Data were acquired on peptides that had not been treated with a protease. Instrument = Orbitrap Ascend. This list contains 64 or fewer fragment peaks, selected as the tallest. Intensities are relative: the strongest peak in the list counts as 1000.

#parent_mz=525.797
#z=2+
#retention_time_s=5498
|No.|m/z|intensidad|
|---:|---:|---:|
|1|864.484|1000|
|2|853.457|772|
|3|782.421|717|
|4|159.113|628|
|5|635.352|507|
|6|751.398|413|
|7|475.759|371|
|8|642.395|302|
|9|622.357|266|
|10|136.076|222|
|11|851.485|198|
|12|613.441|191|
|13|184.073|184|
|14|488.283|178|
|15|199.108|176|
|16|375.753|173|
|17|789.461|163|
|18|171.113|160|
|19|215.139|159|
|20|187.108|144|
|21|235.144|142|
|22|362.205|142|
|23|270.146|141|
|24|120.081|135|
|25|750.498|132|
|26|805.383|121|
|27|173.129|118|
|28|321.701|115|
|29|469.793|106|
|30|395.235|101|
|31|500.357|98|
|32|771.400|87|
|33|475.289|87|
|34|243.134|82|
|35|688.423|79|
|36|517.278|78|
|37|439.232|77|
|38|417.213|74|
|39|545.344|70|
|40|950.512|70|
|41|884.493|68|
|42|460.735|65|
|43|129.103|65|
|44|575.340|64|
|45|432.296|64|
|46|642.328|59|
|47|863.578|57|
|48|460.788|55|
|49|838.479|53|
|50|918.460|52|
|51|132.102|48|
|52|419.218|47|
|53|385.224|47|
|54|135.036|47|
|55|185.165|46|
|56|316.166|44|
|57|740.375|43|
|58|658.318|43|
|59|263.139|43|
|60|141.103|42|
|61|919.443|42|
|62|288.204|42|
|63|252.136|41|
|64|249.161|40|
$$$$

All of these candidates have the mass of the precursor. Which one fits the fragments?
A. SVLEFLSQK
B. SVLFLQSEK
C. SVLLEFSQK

Answer: A

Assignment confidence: firm, 99%
Matched peaks:
- y3, 362.205
- y4, 475.289
- y5, 622.357
- y6, 751.398
- y7, 864.484
- b2, 187.108
- y1-H2O, 129.103
- a2, 159.113
- precursor-NH3 2+, 517.278
- imm F, 120.081
Probable second peptide in the scan: TPAFFAERL, 2+, precursor 526.28. Ions: y1 132.102, b2 199.108, b3 270.146, y2 288.204, b4 417.213, y4 488.283, y5 635.352, y6 782.421, y7 853.457, y8 950.512